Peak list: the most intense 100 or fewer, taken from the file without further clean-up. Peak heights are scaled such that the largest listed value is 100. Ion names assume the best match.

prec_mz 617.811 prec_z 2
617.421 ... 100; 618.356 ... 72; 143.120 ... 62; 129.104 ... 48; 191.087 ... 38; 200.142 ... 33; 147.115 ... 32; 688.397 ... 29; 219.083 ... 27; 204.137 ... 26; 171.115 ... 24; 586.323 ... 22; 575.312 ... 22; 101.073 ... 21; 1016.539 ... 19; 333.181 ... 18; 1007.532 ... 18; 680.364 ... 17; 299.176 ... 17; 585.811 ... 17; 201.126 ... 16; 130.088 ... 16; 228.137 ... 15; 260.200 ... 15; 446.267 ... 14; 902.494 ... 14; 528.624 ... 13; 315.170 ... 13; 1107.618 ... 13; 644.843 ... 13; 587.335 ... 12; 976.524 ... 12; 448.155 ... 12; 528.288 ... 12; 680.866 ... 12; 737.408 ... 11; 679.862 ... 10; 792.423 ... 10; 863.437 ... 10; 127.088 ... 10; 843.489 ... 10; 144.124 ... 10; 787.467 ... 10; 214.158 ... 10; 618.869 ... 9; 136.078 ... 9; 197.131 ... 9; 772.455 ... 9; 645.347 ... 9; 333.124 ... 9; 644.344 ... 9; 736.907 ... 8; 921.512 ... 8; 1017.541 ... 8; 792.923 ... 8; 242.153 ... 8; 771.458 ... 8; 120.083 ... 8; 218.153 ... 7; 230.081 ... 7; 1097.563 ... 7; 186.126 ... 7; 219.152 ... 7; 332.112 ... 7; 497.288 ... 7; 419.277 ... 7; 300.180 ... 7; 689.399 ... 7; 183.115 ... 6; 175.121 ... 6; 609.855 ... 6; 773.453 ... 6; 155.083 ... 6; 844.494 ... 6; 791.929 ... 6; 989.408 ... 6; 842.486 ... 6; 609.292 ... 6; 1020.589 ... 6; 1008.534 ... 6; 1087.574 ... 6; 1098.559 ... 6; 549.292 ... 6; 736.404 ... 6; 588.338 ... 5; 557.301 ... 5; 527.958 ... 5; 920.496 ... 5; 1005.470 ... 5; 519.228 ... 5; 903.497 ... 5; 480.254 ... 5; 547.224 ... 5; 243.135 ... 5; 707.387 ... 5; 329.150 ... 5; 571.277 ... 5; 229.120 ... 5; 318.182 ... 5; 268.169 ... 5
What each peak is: 129.104 y1-H2O; 191.087 a2; 147.115 y1; 688.397 y6; 219.083 b2; 204.137 y2; 575.312 y5; 1016.539 y9; 333.181 y3; 585.811 parent-CH4SO 2+; 130.088 y1-NH3; 446.267 y4; 902.494 y8; 315.170 y3-H2O; 448.155 b4; 787.467 y7; 333.124 b3; 1017.541 y9 M+1; 186.126 y2-H2O; 689.399 y6 M+1; 155.083 b2-CH4SO; 609.292 parent-NH3 2+; 1087.574 y10; 557.301 y5-H2O; 519.228 a5; 903.497 y8 M+1; 547.224 b5; 329.150 internal NDV
Possible sequences:
1) M(+15.99)ANDVIEIEGK - 99%
PTMs: oxidation on M1
Formula: C51H87N13O20S
Monoisotopic mass: 1233.5911 Da
Bonds covered: 10 of 10
Protein: Translation initiation factor IF-1 (infA, A0AB35G0H3)
Position in protein: 1-11
Residues whose order the peaks leave open: none
Probably mixed in: NLSNVQVMTTK/2 at m/z 617.84, with 228.137 b2; 480.254 y4; 528.288 b5; 707.387 y6; 920.496 y8; 1007.532 y9

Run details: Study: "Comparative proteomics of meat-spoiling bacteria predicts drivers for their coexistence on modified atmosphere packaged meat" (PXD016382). Experimental condition: material: bacterial cells; medium: meat simulation medium; time: exponential growth phase. For digestion, trypsin was used. MS2 spectra: HCD, acquired on Q Exactive HF-X.